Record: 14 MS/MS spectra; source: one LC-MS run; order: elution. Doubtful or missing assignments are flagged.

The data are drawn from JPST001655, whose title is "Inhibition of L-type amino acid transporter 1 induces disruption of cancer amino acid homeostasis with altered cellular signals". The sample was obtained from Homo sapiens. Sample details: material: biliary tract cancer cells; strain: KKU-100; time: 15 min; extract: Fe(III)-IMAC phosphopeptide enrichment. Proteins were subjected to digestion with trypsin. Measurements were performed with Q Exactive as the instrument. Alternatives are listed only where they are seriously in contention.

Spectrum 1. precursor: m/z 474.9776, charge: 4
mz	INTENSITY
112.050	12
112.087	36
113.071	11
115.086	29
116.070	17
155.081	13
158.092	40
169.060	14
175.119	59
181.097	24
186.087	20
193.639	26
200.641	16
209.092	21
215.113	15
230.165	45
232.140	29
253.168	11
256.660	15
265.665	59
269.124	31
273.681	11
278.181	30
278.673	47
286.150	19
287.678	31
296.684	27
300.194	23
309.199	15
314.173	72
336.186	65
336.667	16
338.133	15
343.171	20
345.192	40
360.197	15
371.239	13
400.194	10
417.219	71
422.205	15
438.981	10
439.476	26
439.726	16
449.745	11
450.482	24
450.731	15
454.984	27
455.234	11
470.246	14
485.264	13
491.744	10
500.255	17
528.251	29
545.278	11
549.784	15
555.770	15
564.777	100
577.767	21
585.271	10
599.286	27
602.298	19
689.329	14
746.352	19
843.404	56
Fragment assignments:
y11^2	564.777
y4	417.219
b4-98^2	336.186
y1	175.119
y9	843.404
b3-98^2	278.673
y1-17	158.092
immonium R-17	112.087
y5-17	528.251
y2	232.140
b1^2	193.639
precursor-98^4	450.482
y3-17	343.171
internal GQ	186.087
y6	602.298
y8	746.352
internal ER	286.150
y10^2	500.255
y11-18^2	555.770
y2-17	215.113
precursor-98^4 M+1	450.731
y3	360.197
y9^2	422.205
y7	689.329
internal PG	155.081
y5	545.278
y4-17	400.194
y6-17	585.271
y10-17^2	491.744
First choice: (tmt)-RTS(ph)N(deam)ERPGSGQGQGR
Match confidence: 0.90
From protein: Smad nuclear-interacting protein 1 (SNIP1, Q8TAD8)
Protein's organism: Homo sapiens

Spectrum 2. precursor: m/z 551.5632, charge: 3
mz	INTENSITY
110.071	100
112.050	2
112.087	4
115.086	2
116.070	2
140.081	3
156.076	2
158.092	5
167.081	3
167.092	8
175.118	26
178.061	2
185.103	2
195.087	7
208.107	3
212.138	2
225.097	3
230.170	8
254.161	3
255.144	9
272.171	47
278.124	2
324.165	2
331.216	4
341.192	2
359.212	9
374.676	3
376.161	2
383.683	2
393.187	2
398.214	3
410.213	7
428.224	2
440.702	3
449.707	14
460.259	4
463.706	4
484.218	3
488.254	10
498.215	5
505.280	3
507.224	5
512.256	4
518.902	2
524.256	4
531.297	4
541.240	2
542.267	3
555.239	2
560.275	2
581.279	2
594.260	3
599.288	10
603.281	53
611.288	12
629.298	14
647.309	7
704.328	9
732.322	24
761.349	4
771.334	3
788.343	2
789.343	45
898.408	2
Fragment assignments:
immonium H	110.071
b3	603.281
y2	272.171
b5	789.343
y1	175.118
b4	732.322
y6-98	629.298
b2	488.254
y2-17	255.144
a4	704.328
b1	359.212
tag ion	230.170
internal GH-28	167.092
internal GH	195.087
b7^2	507.224
y1-17	158.092
b7-18^2	498.215
a1	331.216
immonium R-17	112.087
a5	761.349
b6^2	463.706
a2	460.259
internal HS	225.097
y2-18	254.161
y5-98	542.267
b5-18	771.334
precursor-98^3	518.902
y4-98	428.224
y3-98	341.192
b8-18^2	555.239
y7-98^2	383.683
First choice: (tmt)-EEDEGHSNSS(ph)PR
Match confidence: 0.90
Close rivals: (tmt)-EEDEGHS(ph)NSSPR (prob. 0.10)
The doubt is over which residue is modified.
From protein: Heterogeneous nuclear ribonucleoprotein D0 (HNRNPD, Q14103)
Protein's organism: Homo sapiens

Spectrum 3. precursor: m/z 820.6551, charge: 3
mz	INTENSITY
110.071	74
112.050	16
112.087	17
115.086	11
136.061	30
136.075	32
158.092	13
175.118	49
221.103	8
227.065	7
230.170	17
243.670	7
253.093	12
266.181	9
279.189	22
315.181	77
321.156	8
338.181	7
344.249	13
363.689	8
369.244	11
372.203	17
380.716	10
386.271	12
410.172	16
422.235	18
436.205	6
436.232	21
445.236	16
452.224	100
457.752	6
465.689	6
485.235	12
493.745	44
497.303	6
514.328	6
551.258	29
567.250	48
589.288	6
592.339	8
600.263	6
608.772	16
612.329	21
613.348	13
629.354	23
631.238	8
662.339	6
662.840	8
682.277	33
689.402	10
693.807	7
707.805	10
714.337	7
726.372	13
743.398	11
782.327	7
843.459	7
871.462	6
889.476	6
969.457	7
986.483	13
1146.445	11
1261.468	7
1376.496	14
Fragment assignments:
y4	452.224
b3^2	315.181
immonium H	110.071
y1	175.118
y5	567.250
b6^2	493.745
y6	682.277
immonium Y	136.075
b7^2	551.258
b3	629.354
b5^2	436.232
b3-17	612.329
b4^2	372.203
immonium R-17	112.087
tag ion	230.170
y7^2	410.172
b8^2	608.772
y12-98	1376.496
b6	986.483
b4-17	726.372
y1-17	158.092
b1	386.271
b6-17^2	485.235
internal HD	253.093
b4	743.398
y10-98	1146.445
b10-98^2	707.805
b4-17^2	363.689
y11-98^2	631.238
y2-17	321.156
y2	338.181
a5	843.459
b6-17	969.457
y11-98	1261.468
b2-17	497.303
b2	514.328
b8-17^2	600.263
y8-18^2	465.689
b5	871.462
First choice: (tmt)-RQDNQN(deam)DDS(ph)EEHDDGGYR
Match confidence: 0.90
From protein: tRNA:m(4)X modification enzyme TRM13 homolog (TRMT13, Q9NUP7)
Protein's organism: Homo sapiens

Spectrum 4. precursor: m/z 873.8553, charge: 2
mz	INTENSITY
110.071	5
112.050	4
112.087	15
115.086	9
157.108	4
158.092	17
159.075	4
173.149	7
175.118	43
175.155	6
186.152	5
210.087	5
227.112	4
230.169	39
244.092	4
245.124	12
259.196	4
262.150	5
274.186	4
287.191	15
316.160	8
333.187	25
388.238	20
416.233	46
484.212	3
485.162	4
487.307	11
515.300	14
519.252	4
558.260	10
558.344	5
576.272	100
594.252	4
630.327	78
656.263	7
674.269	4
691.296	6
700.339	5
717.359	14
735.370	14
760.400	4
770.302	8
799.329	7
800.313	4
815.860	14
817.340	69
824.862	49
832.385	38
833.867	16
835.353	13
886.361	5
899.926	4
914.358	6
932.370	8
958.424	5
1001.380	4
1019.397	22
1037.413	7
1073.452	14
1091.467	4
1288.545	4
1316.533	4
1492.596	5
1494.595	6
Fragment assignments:
y6	576.272
b4	630.327
y9-18	817.340
precursor-98^2	824.862
b2	416.233
y1	175.118
tag ion	230.169
y3	333.187
y11-98	1019.397
a2	388.238
y1-17	158.092
b1	287.191
immonium R-17	112.087
b3	515.300
b9-98	1073.452
y9	835.353
y2-17	245.124
a3	487.307
y6-18	558.260
y3-17	316.160
y10-18	932.370
y7	691.296
y2	262.150
b8-98	958.424
b12-98	1316.533
internal GGE	244.092
a1	259.196
y1-18	157.108
y7-17	674.269
internal AS	159.075
y5	519.252
First choice: (tmt)-GEVDS(ph)N(deam)GSDGGEASR
Match confidence: 0.90
From protein: Lysine-specific demethylase 3B (KDM3B, Q7LBC6)
Protein's organism: Homo sapiens

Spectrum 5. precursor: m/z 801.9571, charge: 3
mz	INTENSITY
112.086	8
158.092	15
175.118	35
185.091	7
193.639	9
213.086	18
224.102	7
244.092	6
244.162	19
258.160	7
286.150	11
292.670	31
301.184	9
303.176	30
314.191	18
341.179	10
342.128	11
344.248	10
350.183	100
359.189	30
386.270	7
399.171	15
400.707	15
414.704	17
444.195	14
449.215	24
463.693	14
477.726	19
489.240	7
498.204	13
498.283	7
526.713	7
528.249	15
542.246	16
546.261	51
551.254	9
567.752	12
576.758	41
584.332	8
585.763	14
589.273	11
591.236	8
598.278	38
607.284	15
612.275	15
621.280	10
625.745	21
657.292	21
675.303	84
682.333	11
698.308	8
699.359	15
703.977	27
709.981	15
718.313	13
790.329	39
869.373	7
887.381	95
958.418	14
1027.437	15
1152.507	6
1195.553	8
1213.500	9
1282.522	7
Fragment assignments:
b4-98^2	350.183
y9	887.381
y7	675.303
y6	546.261
y8	790.329
y1	175.118
b3-98^2	292.670
y3	303.176
y7-18	657.292
internal PD	213.086
b5-98^2	414.704
b4-98	699.359
y6-18	528.249
y1-17	158.092
b4^2	399.171
y11-98	1027.437
y9^2	444.195
b5^2	463.693
y10	958.418
b6-98^2	498.204
internal PDE	342.128
y3-17	286.150
y13-98	1213.500
b1^2	193.639
b8-98^2	591.236
b3-98	584.332
immonium R-17	112.086
internal PD-28	185.091
b1	386.270
b7-98^2	526.713
y5	489.240
b2^2	258.160
y9-18	869.373
b2-17	498.283
internal EGG	244.092
First choice: (tmt)-RES(ph)DES(ph)GES(ph)APDEGGEGAR
Match confidence: 0.99
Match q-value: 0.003
From protein: Autophagy-related protein 9A (ATG9A, Q7Z3C6)
Protein's organism: Homo sapiens

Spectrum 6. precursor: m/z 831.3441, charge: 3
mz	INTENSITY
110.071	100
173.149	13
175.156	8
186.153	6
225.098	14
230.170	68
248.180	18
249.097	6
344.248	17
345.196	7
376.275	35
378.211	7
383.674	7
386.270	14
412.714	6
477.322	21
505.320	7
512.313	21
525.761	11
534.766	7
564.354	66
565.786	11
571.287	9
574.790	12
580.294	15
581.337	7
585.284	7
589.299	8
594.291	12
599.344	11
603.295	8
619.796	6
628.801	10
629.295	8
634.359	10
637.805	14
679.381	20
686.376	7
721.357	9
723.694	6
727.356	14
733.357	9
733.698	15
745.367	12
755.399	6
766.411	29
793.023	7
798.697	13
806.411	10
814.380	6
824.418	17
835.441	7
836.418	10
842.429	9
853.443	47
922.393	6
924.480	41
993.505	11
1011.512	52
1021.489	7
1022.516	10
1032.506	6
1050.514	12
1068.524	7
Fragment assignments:
immonium H	110.071
tag ion	230.170
y3	564.354
y8	1011.512
y6	853.443
y7	924.480
y1	376.275
y5	766.411
b3-98	512.313
y2	477.322
y4	679.381
internal HS	225.098
b1	386.270
y9^2	574.790
b4-98	599.344
y8-18	993.505
y9-18^2	565.786
y6-17	836.418
b5-18^2	383.674
y6-18	835.441
b5-98	686.376
First choice: (tmt)-RGS(ph)SSS(ph)S(ph)PEHSASSDSTK(tmt)
Match confidence: 0.20
Close rivals: (tmt)-RGSSS(ph)S(ph)S(ph)PEHSASSDSTK(tmt) (prob. 0.15); (tmt)-RGSS(ph)SS(ph)S(ph)PEHSASSDSTK(tmt) (prob. 0.10); (tmt)-RGS(ph)SS(ph)SS(ph)PEHSASSDSTK(tmt) (prob. 0.10)
The doubt is over which residue is modified.

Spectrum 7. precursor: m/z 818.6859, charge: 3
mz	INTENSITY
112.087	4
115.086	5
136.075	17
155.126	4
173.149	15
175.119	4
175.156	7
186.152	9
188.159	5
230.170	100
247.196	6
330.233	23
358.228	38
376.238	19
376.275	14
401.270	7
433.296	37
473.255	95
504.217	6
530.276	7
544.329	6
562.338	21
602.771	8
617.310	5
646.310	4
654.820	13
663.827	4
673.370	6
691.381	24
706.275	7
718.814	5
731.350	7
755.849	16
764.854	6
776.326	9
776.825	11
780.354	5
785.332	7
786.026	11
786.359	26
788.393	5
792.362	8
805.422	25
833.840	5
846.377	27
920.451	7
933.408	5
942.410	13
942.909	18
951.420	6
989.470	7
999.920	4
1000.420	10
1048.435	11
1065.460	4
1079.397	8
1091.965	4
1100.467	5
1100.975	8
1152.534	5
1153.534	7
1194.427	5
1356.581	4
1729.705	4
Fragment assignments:
tag ion	230.170
b2	473.255
b1	358.228
y2	433.296
precursor-98^3 M+1	786.359
y5	805.422
y4	691.381
a1	330.233
y3	562.338
y15-98^2 M+1	942.909
immonium Y	136.075
y11-18^2	755.849
y1	376.275
y15-98^2	942.410
y9-18^2	654.820
b12-98^2 M+1	776.825
precursor-98^3	786.026
b12-98^2	776.326
y8-18 M+1	1153.534
y6	920.451
y7-18	989.470
b3	530.276
y11^2	764.854
y3-18	544.329
y4-18	673.370
y8-18	1152.534
b11-98^2	718.814
y5-17	788.393
y9^2	663.827
y16-98^2	999.920
immonium R-17	112.087
First choice: (tmt)-QN(deam)GS(ph)NDSDRYSDNEEGK(tmt)
Match confidence: 0.90
From protein: Lamina-associated polypeptide 2, isoform alpha (TMPO, P42166)
Protein's organism: Homo sapiens

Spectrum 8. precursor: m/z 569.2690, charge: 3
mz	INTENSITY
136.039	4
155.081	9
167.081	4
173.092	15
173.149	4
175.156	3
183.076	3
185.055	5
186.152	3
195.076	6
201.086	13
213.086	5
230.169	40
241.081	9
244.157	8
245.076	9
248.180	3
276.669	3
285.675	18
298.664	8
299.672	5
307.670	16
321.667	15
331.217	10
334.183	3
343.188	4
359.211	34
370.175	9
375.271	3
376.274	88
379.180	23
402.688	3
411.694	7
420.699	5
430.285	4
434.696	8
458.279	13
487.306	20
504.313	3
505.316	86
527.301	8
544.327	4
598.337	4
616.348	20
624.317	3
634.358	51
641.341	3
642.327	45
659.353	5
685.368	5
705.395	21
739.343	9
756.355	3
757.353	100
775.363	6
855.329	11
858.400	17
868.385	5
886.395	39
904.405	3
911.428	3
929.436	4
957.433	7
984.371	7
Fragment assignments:
y8	757.353
b4-18	642.327
tag ion	230.169
b1	359.211
y8^2	379.180
b6-18	858.400
b2	458.279
a1	331.217
y8-18^2	370.175
y8-18	739.343
b3-18	527.301
y10	957.433
b7-18	929.436
a2	430.285
First choice: (tmt)-EVSDSEAGGGPQGER picked at isotope +2
Match confidence: 0.30

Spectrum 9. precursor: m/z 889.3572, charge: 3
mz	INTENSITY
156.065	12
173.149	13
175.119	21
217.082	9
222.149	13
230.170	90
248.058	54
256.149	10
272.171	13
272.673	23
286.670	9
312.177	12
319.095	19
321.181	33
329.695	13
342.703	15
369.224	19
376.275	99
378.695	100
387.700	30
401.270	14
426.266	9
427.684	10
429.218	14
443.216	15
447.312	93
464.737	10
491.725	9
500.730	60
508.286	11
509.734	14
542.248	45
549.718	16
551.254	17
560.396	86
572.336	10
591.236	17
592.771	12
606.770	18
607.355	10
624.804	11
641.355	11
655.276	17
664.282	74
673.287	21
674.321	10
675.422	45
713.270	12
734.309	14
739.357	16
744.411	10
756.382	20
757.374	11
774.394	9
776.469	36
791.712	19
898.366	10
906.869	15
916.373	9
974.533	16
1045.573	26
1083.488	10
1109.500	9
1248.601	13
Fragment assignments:
b5-98^2	378.695
y1	376.275
y2	447.312
tag ion	230.170
y3	560.396
b7-98^2	500.730
y4	675.422
y5	776.469
b4-98^2	321.181
y8-98	1045.573
b5-98	756.382
b8-98^2	591.236
y7-98	974.533
b7^2	549.718
b6-98^2	443.216
b2^2	222.149
b10-98^2	713.270
b4-98	641.355
b5^2	427.684
b3	572.336
b3^2	286.670
internal TD	217.082
b2-17	426.266
First choice: (tmt)-GRES(ph)DEDT(ph)EDAS(ph)ETDLAK(tmt)
Match confidence: 0.98
From protein: Sin3 histone deacetylase corepressor complex component SDS3 (SUDS3, Q9H7L9)
Protein's organism: Homo sapiens

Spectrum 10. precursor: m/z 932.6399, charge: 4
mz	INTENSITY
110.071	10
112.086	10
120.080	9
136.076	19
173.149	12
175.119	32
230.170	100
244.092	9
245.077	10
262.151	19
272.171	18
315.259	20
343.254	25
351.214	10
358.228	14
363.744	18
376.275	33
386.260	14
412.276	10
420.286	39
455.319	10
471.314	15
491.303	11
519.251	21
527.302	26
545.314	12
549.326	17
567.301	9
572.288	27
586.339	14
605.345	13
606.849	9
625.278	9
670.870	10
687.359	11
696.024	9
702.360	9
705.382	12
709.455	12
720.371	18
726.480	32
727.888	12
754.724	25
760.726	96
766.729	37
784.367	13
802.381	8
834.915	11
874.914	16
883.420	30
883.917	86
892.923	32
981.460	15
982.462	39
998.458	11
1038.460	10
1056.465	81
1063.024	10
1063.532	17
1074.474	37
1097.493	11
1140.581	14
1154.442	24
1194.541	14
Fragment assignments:
tag ion	230.170
y5^2	420.286
y1	175.119
y4	726.480
b3-98	527.302
b1	343.254
b8-98	1154.442
a1	315.259
y2	272.171
y4^2	363.744
y7^2	549.326
y4-17	709.455
y10-98^2	705.382
immonium R-17	112.086
internal PPR	351.214
immonium H	110.071
y9^2	670.870
b2-98	412.276
b3	625.278
First choice: (tmt)-IS(ph)DS(ph)ESEDPPRHQAS(ph)DS(ph)ENEELPK(tmt)PR
Match confidence: 0.50
Close rivals: (tmt)-IS(ph)DSES(ph)EDPPRHQAS(ph)DS(ph)ENEELPK(tmt)PR (prob. 0.35)
The doubt is over which residue is modified.
From protein: Protein IWS1 homolog (IWS1, Q96ST2)
Protein's organism: Homo sapiens

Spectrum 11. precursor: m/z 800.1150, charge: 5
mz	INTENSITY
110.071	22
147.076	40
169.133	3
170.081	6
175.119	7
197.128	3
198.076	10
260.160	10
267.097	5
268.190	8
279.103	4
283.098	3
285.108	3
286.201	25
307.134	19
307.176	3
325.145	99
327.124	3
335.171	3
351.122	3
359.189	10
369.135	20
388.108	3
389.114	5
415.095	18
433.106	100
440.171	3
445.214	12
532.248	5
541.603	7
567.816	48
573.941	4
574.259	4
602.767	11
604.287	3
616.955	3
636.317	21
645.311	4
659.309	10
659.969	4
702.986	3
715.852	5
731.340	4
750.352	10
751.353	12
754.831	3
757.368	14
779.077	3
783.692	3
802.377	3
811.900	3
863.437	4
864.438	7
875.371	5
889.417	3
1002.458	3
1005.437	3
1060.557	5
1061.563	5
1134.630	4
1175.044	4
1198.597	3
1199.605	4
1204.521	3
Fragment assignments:
y1	147.076
immonium H	110.071
b5-17	757.368
b6^2	445.214
b9^2	602.767
y2	260.160
b10^2	659.309
b4^2	359.189
b11^2	715.852
b8^2	574.259
b6	889.417
b9	1204.521
First choice: (tmt)-TRDDGDEEGLLT(ph)HS(ph)EEELEHS(ph)QDTDADDGALQ
Match confidence: 0.35
Close rivals: (tmt)-TRDDGDEEGLLT(ph)HSEEELEHS(ph)QDT(ph)DADDGALQ (prob. 0.25); (tmt)-TRDDGDEEGLLT(ph)HS(ph)EEELEHSQDT(ph)DADDGALQ (prob. 0.25); (tmt)-TRDDGDEEGLLTHS(ph)EEELEHS(ph)QDT(ph)DADDGALQ (prob. 0.05)
The doubt is over which residue is modified.
From protein: RNA-binding protein Raly (RALY, Q9UKM9)
Protein's organism: Homo sapiens

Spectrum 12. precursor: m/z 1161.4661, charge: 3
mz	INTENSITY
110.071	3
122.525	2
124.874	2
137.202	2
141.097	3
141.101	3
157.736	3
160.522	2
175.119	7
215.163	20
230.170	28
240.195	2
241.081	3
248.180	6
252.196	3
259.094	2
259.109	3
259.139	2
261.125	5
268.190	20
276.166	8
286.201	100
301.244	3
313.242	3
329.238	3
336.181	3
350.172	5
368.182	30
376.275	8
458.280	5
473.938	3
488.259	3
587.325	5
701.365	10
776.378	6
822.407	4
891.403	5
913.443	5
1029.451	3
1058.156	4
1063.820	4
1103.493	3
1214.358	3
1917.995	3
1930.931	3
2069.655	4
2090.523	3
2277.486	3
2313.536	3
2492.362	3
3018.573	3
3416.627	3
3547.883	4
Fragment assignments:
tag ion	230.170
b4	701.365
y2	276.166
y1	175.119
y6	776.378
b3	587.325
y7	891.403
b2	458.280
b6	913.443
a1	301.244
b1	329.238
y2-17	259.139
First choice: (tmt)-VEENPDADS(ph)DFDAK(tmt)S(ph)S(ph)ADDEIEETR
Match confidence: 0.80

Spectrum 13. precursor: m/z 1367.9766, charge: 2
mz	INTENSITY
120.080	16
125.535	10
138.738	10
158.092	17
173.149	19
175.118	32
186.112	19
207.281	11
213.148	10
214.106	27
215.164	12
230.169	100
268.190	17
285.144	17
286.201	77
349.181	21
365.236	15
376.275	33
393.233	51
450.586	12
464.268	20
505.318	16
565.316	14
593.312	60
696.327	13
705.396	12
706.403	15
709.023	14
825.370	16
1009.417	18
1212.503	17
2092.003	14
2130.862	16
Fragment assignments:
tag ion	230.169
b3	593.312
b1	393.233
y1	175.118
y3	349.181
b2	464.268
y9-98	1009.417
y1-17	158.092
immonium F	120.080
y7	825.370
a1	365.236
b4	706.403
a3	565.316
y6	696.327
First choice: (tmt)-YAEIS(ph)S(ph)DEDNDS(ph)DEAFESSR
Match confidence: 0.80

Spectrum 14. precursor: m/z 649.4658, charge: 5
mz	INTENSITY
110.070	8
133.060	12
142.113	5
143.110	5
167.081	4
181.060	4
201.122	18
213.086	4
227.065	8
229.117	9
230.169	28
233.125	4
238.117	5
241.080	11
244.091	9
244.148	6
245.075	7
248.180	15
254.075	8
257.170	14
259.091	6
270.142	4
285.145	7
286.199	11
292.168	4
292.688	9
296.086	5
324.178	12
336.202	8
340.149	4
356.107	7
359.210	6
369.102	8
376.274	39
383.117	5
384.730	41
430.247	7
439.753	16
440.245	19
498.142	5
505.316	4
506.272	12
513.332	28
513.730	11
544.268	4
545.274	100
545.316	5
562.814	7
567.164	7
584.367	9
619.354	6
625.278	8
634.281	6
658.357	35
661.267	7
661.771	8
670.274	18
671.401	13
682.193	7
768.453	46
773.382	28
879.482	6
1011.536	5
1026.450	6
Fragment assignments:
b3	545.274
y5	768.453
y5^2	384.730
y1	376.274
b4	658.357
y2	513.332
b5	773.382
tag ion	230.169
y6-17^2	440.245
internal DI-28	201.122
y6-18^2	439.753
y2^2	257.170
y4	671.401
y7^2	506.272
internal EE-18	241.080
internal DI	229.117
y3	584.367
internal DQ	244.091
y3^2	292.688
immonium H	110.070
internal DE-18	227.065
y4^2	336.202
y8^2	562.814
b2	430.247
internal DE	245.075
b1	359.210
y6-17	879.482
internal EE	259.091
y7	1011.536
First choice: (tmt)-EADIDS(ph)S(ph)DES(ph)DIEEDIDQPSAHK(tmt)
Match confidence: 0.85
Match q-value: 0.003
From protein: Cleavage and polyadenylation specificity factor subunit 2 (CPSF2, Q9P2I0)
Protein's organism: Homo sapiens